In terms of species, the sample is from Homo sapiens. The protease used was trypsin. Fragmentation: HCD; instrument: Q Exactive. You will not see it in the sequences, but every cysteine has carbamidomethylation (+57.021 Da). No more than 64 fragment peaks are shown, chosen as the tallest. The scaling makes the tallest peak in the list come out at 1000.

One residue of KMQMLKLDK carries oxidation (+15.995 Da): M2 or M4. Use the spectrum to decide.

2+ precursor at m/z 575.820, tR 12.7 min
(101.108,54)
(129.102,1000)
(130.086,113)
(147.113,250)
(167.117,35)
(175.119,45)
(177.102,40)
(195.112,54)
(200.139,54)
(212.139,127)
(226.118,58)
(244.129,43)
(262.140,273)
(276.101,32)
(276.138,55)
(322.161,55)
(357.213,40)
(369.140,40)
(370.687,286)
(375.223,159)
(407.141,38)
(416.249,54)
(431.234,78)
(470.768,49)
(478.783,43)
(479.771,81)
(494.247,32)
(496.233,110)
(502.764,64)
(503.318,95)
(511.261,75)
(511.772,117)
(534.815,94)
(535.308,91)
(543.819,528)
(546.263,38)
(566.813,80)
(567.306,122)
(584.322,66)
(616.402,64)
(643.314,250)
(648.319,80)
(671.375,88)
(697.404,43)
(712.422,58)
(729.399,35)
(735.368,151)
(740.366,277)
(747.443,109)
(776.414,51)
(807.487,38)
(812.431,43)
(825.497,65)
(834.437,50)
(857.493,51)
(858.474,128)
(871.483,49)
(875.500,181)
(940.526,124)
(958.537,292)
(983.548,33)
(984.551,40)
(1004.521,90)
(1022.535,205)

M2 fits b2 at 276.138, y6 at 747.443 and y7 at 875.500; the alternative, M4, fails to. Localized to M2: KM(+15.99)QMLKLDK.

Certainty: 99%
Annotation: 147.113 = y1 +K, 262.140 = y2 +D, 375.223 = y3 +L, 503.318 = y4 +K, 616.402 = y5 +L, 747.443 = y6 +M, 875.500 = y7 +Q, 1022.535 = y8 +M(+15.99), 511.772 = y8^2+, 276.138 = b2 +KM(+15.99), 648.319 = b5 +QML, 776.414 = b6 +K, 1004.521 = b8 +LD, 502.764 = b8^2+, 129.102 = y1-H2O, 130.086 = y1-NH3, 244.129 = y2-H2O, 357.213 = y3-H2O, 857.493 = y7-H2O, 858.474 = y7-NH3, 958.537 = y8-CH4SO, 479.771 = y8-CH4SO^2+, 212.139 = b2-CH4SO, 584.322 = b5-CH4SO, 825.497 = b7-CH4SO, 871.483 = b7-H2O, 940.526 = b8-CH4SO, 101.108 = a1, 543.819 = prec-CH4SO^2+, 566.813 = prec-H2O^2+, 567.306 = prec-NH3^2+, 407.141 = int. M(+15.99)QM
Likely co-fragmented peptide: AKIQDKEGIPPDQQR (3+), giving 175.119 = y1, 200.139 = b2, 431.234 = y3, 546.263 = y4, 643.314 = y5, 740.366 = y6, 983.548 = b9